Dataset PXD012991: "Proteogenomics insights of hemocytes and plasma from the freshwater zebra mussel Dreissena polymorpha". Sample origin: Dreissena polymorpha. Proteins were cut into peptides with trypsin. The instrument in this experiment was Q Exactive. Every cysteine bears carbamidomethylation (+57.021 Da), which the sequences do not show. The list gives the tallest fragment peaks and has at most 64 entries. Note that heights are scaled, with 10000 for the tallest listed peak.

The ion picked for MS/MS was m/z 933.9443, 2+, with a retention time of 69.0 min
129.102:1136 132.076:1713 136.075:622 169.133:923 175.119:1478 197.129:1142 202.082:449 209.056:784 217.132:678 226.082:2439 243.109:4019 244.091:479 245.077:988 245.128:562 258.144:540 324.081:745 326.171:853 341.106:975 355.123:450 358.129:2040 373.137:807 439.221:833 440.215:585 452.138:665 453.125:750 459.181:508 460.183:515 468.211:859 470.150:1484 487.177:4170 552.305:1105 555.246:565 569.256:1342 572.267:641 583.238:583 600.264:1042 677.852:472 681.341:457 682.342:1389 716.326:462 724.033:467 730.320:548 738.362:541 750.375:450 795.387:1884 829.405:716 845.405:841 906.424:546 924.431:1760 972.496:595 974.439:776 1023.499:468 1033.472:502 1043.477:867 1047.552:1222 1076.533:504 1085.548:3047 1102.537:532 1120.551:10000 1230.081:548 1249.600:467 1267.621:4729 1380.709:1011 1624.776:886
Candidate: NQDEIFPVEGGELYEK
Conf.: high
Other possibilities: none found
Mods: none | Elemental formula: C83H123N19O30 | Theoretical neutral mass: 1865.8683 Da | Cleavages seen: 11 of 15 | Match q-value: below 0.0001 | Source protein: SLIT-ROBO Rho GTPase activating protein (DPMN_005057, A0A9D4MSH6) | Residues: 59-74
Explained peaks:
129.102:1136[y(1)-H2O] 132.076:1713[?] 136.075:622[imm. Y] 169.133:923[int PV-CO] 175.119:1478[?] 197.129:1142[int PV] 202.082:449[?] 209.056:784[?] 217.132:678[int FP-CO] 226.082:2439[b(2)-NH3] 243.109:4019[b(2)] 244.091:479[int QD] 245.077:988[int DE] 245.128:562[int FP] 258.144:540[y(2)-H2O] 324.081:745[?] 326.171:853[int PVE] 341.106:975[b(3)-NH3] 355.123:450[int QDE-H2O] 358.129:2040[?] 373.137:807[int QDE] 439.221:833[y(3)] 440.215:585[int PVEGG] 452.138:665[?] 453.125:750[?] 459.181:508[a(4)] 460.183:515[?] 468.211:859[?] 470.150:1484[b(4)-NH3] 487.177:4170[b(4)] 552.305:1105[y(4)] 555.246:565[?] 569.256:1342[int PVEGGE] 572.267:641[a(5)] 583.238:583[b(5)-NH3] 600.264:1042[b(5)] 677.852:472[?] 681.341:457[y(5)] 682.342:1389[y(12)-NH3^2+] 716.326:462[?] 724.033:467[?] 730.320:548[?] 738.362:541[y(6)] 750.375:450[?] 795.387:1884[y(7)] 829.405:716[?] 845.405:841[?] 906.424:546[y(8)-H2O] 924.431:1760[y(8)] 972.496:595[?] 974.439:776[?] 1023.499:468[y(9)] 1033.472:502[?] 1043.477:867[?] 1047.552:1222[?] 1076.533:504[?] 1085.548:3047[?] 1102.537:532[y(10)-H2O] 1120.551:10000[y(10)] 1230.081:548[?] 1249.600:467[y(11)-H2O] 1267.621:4729[y(11)] 1380.709:1011[y(12)] 1624.776:886[y(14)]